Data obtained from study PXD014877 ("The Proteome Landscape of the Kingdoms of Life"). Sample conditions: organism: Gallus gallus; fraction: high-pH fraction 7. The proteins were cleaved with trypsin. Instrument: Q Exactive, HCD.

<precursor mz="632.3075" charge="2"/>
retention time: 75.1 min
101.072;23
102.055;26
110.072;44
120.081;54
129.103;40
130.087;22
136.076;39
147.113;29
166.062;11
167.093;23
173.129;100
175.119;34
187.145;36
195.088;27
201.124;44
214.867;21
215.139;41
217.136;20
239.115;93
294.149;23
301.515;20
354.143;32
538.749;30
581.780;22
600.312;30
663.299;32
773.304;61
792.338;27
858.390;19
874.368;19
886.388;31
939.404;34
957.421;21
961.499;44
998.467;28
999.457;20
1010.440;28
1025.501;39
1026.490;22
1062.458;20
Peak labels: 147.113 y_1 +K, 294.149 y_2 +M[Oxidation], 1025.501 y_9, 581.780 y_10^2 +H, 239.115 b_2 +TH, 354.143 b_3 +D, 129.103 y_1-H2O, 130.087 y_1-NH3, 961.499 y_9-CH4SO, 600.312 precursor-CH4SO^2, 110.072 imm H
Assignment: THDATLSMLM[Oxidation]K (prob. 0.90); or THDATLSM[Oxidation]LMK (prob. 0.10)
Same sequence; the site is what is uncertain.
Modified residues: oxidation on M10 | Chemical formula: C52H90N14O18S2 | Error: +0.4 ppm | Bonds covered: 5 of 10 | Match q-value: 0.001 | Observed mass: 1262.600 Da | Order not fixed by the main ion series: A4-L9